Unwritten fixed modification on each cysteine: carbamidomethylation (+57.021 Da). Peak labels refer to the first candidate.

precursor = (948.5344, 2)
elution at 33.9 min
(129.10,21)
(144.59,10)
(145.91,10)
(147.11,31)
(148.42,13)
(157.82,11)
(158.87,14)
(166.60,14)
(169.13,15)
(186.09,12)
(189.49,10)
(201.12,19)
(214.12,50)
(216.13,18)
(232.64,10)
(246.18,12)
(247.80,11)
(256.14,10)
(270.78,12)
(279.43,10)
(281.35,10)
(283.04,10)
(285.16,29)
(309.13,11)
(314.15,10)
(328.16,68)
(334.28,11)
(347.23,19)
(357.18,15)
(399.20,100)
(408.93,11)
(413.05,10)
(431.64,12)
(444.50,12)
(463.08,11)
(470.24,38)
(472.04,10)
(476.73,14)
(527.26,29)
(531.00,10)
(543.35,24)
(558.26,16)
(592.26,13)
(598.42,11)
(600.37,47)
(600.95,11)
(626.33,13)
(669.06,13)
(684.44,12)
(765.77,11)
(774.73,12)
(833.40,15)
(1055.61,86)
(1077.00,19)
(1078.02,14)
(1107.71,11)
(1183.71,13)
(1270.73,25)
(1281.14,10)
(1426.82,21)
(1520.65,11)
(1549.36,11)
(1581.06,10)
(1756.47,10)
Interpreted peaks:
mz,ion
147.11,y1
246.18,y2
347.23,y3
543.35,y5
600.37,y6
1055.61,y11
1183.71,y12
1270.73,y13
1426.82,y15
214.12,b2
328.16,b3
399.20,b4
470.24,b5
527.26,b6
626.33,b7
129.10,y1-18
186.09,int(NA)
201.12,int(TV)
216.13,int(SK)
285.16,int(VNA)
314.15,int(NAAG)
357.18,int(PSAT)
Rank 1: (carb)-AVNAAGVSKPSATVGPVTVK - very high
Molecular formula: C82H142N24O27
Monoisotopic mass: 1895.0476 Da
Matched intensity: 59%
Backbone bonds with an ion: 13 of 19
Protein: Titin (TTN, Q8WZ42)

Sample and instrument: Sample species: Homo sapiens. Sample details: clinical group: histologically normal; time: adult; material: heart; extract: basic reversed-phase peptide fractionation; method: basic reversed-phase fractionation, LTQ Orbitrap Velos; fraction: 08. The peptides come from proteins digested with trypsin. The experiment used HCD for fragmentation.